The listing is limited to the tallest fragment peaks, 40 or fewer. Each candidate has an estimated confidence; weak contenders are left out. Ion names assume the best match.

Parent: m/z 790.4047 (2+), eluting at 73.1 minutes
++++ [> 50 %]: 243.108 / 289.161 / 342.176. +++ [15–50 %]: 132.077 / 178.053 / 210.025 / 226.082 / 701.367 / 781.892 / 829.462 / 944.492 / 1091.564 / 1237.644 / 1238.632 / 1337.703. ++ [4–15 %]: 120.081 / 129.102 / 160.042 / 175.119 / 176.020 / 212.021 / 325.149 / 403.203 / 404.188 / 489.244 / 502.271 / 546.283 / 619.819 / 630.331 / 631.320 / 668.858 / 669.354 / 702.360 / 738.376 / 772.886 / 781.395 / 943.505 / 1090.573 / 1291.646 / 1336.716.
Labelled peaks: 175.12 = y1 | 289.16 = y2 | 403.20 = y3 | 502.27 = y4 | 630.33 = y5 | 701.37 = y6 | 829.46 = y7 | 944.49 = y8 | 1091.56 = y9 | 546.28 = y9++ | 1238.63 = y10 | 619.82 = y10++ | 1337.70 = y11 | 669.35 = y11++ | 243.11 = b2 | 342.18 = b3 | 489.24 = b4 | 1291.65 = b11 | 226.08 = b2-NH3 | 325.15 = b3-NH3 | 781.40 = precursor-H2O++ | 781.89 = precursor-NH3++ | 120.08 = imm F
Putative peptide: NQVFFN(deam)KAQVNNR, probability 95%
Formula: C69H106N22O21 | Monoisotopic mass: 1578.7903 Da | Mass error: +2.9 ppm | Matched intensity: 69% | Backbone bonds with an ion: 11 of 12 | Neutral mass: 1578.795 Da | Order not shown by the fragments: N1-Q2

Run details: Proteins were cut into peptides with trypsin. Note that the instrument was Q Exactive.